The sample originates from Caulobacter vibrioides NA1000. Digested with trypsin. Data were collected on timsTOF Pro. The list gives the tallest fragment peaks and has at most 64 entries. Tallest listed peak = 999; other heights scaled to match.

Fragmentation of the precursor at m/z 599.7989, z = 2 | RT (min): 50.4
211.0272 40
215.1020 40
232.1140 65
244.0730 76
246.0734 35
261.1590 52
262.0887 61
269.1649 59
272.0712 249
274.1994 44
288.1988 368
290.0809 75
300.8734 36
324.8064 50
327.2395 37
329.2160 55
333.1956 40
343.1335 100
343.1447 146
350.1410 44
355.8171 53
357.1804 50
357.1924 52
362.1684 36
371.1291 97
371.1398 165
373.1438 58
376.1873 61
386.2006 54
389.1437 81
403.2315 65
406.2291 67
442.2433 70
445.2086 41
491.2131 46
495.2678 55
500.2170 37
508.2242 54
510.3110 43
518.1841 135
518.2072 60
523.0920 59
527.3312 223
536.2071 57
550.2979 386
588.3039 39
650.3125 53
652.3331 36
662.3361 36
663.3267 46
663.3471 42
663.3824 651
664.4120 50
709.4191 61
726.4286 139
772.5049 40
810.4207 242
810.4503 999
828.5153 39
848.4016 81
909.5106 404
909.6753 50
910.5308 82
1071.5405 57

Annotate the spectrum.
y(2) at 288.1988; y(3) at 403.2315; y(4) at 550.2979; y(5) at 663.3824; y(6) at 810.4503; y(7) at 909.5106; b(2) at 290.0809; b(3) at 389.1437; b(4) at 536.2071; y(3)-NH3 at 386.2006; b(2)-H2O at 272.0712; b(3)-H2O at 371.1398; b(4)-H2O at 518.2072; a(2) at 262.0887; a(4) at 508.2242; internal FI at 261.1590; internal IFD at 376.1873

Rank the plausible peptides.
EC[+57.0215]VFIFDLR, 0.99